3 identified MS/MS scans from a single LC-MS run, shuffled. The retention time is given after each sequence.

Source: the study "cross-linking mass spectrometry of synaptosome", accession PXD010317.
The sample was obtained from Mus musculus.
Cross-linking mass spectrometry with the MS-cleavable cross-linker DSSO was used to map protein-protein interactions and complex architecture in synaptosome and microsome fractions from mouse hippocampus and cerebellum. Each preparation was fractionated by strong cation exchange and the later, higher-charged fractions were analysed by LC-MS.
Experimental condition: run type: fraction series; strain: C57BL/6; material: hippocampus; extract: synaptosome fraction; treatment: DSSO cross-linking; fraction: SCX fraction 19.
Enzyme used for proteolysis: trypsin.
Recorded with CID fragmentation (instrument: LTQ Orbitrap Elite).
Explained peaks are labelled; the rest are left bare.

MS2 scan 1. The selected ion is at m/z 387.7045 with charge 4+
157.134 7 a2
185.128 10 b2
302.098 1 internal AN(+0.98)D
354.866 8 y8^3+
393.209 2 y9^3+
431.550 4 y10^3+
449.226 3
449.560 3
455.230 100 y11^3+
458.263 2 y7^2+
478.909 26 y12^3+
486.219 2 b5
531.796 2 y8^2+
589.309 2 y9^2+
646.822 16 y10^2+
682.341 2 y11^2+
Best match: LAAN(+0.98)DFFRHQLSK
Certainty: firm, 99%
Retention time: 84.7 min

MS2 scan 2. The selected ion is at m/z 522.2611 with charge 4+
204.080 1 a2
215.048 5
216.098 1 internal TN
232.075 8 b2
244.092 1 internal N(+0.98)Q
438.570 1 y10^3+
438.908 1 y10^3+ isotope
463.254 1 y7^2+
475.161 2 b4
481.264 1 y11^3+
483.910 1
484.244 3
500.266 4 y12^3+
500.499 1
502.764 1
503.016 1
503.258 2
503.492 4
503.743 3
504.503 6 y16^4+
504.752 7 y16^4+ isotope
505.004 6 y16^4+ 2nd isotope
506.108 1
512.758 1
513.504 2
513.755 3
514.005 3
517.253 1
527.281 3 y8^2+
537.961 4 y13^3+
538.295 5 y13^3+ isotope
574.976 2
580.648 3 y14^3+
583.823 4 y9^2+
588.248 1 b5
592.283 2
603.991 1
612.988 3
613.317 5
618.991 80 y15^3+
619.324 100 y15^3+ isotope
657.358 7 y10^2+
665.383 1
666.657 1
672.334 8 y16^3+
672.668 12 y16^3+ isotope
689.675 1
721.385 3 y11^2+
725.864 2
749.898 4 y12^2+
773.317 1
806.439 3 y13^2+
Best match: AC(+57.02)N(+0.98)QLGQFLQHRETNLR
Certainty: good, 85%
Runners-up: AC(+57.02)NQ(+0.98)LGQFLQHRETNLR (speculative, 15%)
Retention time: 95.1 min

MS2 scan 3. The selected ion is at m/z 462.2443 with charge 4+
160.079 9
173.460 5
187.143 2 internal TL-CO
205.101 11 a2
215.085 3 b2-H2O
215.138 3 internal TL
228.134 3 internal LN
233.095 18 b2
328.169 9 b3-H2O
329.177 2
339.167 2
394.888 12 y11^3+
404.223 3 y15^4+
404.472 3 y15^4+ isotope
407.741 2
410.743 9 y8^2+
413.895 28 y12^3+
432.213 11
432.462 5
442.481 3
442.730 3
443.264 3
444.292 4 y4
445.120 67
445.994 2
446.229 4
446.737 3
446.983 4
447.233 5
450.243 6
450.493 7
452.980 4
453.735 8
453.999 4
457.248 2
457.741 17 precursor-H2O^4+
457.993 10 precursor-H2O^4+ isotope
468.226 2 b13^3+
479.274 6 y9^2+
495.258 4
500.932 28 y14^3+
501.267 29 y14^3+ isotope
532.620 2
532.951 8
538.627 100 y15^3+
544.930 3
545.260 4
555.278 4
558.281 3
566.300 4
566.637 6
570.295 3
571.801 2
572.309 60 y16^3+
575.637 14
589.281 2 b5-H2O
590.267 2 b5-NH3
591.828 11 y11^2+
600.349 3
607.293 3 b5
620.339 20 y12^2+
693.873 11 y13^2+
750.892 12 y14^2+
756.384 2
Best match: MTLNFGPQHPAAHGVLR
Certainty: firm, 99%
Retention time: 87.6 min